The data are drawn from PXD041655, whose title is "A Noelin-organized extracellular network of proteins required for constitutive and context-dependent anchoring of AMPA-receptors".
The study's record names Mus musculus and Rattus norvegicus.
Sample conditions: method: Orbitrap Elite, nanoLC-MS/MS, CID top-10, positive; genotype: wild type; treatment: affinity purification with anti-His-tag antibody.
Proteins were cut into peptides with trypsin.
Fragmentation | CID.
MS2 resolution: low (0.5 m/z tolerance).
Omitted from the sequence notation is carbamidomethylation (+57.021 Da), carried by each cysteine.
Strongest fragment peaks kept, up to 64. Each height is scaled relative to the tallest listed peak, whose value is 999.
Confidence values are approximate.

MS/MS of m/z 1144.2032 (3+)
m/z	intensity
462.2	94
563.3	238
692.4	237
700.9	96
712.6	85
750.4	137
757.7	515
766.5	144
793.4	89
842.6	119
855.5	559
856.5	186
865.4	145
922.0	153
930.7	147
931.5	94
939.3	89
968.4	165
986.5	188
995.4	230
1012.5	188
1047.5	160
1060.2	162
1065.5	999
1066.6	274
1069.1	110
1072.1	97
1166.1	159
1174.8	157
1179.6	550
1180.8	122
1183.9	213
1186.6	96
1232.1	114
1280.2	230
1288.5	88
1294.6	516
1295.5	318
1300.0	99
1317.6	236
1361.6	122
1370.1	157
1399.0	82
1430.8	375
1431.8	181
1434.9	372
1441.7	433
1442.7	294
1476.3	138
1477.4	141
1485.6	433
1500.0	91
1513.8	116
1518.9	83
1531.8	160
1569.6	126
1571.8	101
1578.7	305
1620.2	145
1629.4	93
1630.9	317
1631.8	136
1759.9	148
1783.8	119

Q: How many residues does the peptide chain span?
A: It contains 29 residues.

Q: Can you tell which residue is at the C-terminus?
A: Arginine (R)

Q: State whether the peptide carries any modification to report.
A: No modification to report.

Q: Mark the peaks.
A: 462.2 [y4]; 563.3 [y5]; 692.4 [y6]; 855.5 [y7]; 968.4 [y8]; 1065.5 [y9]; 1179.6 [y10]; 1294.6 [y11]; 1441.7 [y12]; 842.6 [b7]; 1317.6 [b11]; 1430.8 [b12]; 1531.8 [b13]; 766.5 [b13²⁺]; 1630.9 [b14]; 1759.9 [b15]; 995.4 [b17²⁺]; 1069.1 [b18²⁺]; 1183.9 [b20²⁺]; 1232.1 [b21²⁺]; 1288.5 [b22²⁺]; 1370.1 [b23²⁺]; 1434.9 [b24²⁺]; 1485.6 [b25²⁺]; 1578.7 [b27²⁺]; 1047.5 [y9-H2O]; 1783.8 [y15-NH3]; 922.0 [b16-H2O²⁺]; 1060.2 [b18-H2O²⁺]; 1174.8 [b20-H2O²⁺]; 1476.3 [b25-H2O²⁺]; 1513.8 [b13-H2O or b26²⁺]; 856.5 [y7+i]; 1066.6 [y9+i]; 1180.8 [y10+i]; 1295.5 [y11+i]; 1431.8 [b12+i]; 1442.7 [y12+i]; 1631.8 [b14+i]

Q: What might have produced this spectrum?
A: LPLMYSHPYSQITVETEFDNPIYETGETR
Certainty: 99%
Lower-ranked matches: none in contention

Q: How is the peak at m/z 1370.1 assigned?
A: The peak at m/z 1370.1 belongs to b23²⁺, i.e. the first 23 residues (LPLMYSHPYSQITVETEFDNPIY), charge 2+.

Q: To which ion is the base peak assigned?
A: m/z 1065.5 represents y9, namely the last 9 residues (PIYETGETR), charge 1+.

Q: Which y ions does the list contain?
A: y4, y5, y6, y7, y8, y9, y10, y11 and y12.

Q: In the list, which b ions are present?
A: b7, b11, b12, b13, b14, b15, b17, b18, b20, b21, b22, b23, b24, b25 and b27.